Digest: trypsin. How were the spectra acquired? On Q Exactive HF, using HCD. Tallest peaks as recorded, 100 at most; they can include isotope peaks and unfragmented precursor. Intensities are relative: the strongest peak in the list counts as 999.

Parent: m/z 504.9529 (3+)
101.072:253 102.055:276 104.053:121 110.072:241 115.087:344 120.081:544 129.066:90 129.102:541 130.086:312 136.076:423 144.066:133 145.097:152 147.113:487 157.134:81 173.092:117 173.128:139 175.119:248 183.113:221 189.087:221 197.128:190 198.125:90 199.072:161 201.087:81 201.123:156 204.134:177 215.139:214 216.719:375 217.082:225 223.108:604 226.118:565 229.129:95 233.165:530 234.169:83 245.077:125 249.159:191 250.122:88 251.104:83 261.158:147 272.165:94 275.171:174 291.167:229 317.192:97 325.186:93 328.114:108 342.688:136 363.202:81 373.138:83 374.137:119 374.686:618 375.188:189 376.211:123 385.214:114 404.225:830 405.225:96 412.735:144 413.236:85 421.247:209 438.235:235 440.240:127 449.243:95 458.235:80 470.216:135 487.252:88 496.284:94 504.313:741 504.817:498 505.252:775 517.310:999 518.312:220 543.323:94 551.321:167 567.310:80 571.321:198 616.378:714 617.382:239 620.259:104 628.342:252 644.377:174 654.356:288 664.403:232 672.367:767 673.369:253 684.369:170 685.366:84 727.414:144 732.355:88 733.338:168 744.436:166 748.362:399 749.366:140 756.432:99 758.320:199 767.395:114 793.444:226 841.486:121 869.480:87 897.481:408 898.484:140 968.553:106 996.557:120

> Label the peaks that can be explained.
imm Q (101.072), imm E (102.055), a2+ (145.097), b2+ (173.092), y1+ (175.119), y2-NH3+ (229.129), y3+ (317.192), int. PQV (325.186), b7-H2O++ (376.211), b7++ (385.214), y4+ (404.225), y4+ isotope (405.225), y8-NH3++ (412.735), y8-NH3++ isotope (413.236), y8++ (421.247), b8-H2O++ (440.240), b8++ (449.243), b4+ (458.235), y5+ (517.310), y5+ isotope (518.312), a5+ (543.323), b5+ (571.321), y6+ (616.378), y6+ isotope (617.382), a6+ (644.377), b6-H2O+ (654.356), b6+ (672.367), b6+ isotope (673.369), y7-NH3+ (727.414), y7+ (744.436), y8+ (841.486), a8+ (869.480), b8+ (897.481), b8+ isotope (898.484)

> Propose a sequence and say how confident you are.
TARELTPQVISAAR
Probability: 99%

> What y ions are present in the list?
y1, y3, y4, y5, y6, y7 and y8.

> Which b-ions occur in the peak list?
b2, b4, b5, b6, b7 and b8.

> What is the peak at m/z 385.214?
m/z 385.214 represents b7++, namely the first 7 residues (TARELTP), charge 2+.

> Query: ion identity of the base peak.
m/z 517.310 = y5+; the last 5 residues (ISAAR), charge 1+.